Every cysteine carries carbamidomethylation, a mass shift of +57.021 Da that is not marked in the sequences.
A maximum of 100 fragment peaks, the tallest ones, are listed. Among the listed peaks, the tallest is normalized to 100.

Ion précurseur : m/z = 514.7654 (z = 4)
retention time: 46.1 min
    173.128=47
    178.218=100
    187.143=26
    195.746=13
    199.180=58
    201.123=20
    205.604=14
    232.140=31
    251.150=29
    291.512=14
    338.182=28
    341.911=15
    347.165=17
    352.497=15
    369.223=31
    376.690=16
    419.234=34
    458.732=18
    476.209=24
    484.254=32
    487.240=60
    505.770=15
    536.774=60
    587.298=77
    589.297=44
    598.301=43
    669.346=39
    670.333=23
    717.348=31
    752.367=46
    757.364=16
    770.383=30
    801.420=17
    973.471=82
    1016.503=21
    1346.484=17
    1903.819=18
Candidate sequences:
#1 HLSPYATLTVGDSSHK[GG]TK: 0.90
#2 HLSPYATLTVGDSSHKTK[GG]: 0.05
Formula: C89H142N26O30
Calculated mass: 2055.0385 Da
Precursor error: -2.9 ppm
Explained intensity: 50%
Species: Homo sapiens
Residues the ladder does not order: H1-L2, P4-Y5, S13-K18
Fragment matches for the first candidate: 173.13 (internal-LS-CO), 201.12 (internal-LS), 251.15 (b2), 338.18 (b3), 376.69 (b7-H2O(2+)), 458.73 (y7(2+)), 487.24 (y8(2+)), 536.77 (y9(2+)), 587.30 (y10(2+)), 598.30 (b5), 669.35 (b6), 752.37 (b7-H2O), 770.38 (b7), 801.42 (y6), 973.47 (y8)

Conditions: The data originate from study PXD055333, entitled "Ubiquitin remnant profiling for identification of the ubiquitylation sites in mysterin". Source organism: Homo sapiens. Recorded for this sample: strain: HEK293T; material: cells; genotype: mysterin RING finger and RZ finger mutant (H4014N/H4509A) overexpression; extract: K-ε-GG ubiquitin remnant peptide enrichment. Cleavage enzyme: trypsin. MS2 spectra: HCD, acquired on Orbitrap Fusion Lumos.